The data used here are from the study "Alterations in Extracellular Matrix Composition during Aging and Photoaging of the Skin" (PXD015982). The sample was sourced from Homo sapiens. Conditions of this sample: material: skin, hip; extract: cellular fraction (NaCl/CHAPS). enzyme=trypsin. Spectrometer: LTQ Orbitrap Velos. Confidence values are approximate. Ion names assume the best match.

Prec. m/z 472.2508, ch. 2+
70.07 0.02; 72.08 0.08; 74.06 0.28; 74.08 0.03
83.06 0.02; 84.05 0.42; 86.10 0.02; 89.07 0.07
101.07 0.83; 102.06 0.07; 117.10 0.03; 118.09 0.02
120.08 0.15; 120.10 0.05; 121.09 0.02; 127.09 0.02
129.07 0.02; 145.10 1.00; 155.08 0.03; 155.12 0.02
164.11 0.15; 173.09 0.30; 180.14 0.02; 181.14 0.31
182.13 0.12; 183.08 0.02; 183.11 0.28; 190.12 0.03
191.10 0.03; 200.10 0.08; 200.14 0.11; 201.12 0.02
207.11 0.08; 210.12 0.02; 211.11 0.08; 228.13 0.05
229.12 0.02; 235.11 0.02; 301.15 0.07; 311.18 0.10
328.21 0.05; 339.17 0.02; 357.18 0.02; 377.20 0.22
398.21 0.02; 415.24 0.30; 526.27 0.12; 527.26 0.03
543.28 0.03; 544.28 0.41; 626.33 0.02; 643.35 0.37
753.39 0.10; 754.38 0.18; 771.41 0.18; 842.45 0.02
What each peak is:
145.10 a2
84.05 immonium E-18
544.28 y4
181.14 y1
415.24 y3
173.09 b2
74.06 a1
377.20 y6-18(2+)
771.41 y6
754.38 y6-17
120.08 immonium F
164.11 y1-17
526.27 y4-18
200.14 int LN-28
207.11 int FS-28
102.06 immonium E
228.13 int LN
527.26 y4-17
155.08 b2-18
235.11 int FS
842.45 y7
398.21 y3-17
86.10 immonium L/I
357.18 int LNE
339.17 int LNE-18
Candidates, best first: {"TALNEFSR[Label:13C(6)]": 0.65, "TALENFSR[Label:13C(6)]": 0.10, "other": 0.25}
These differ by one swap of neighbours.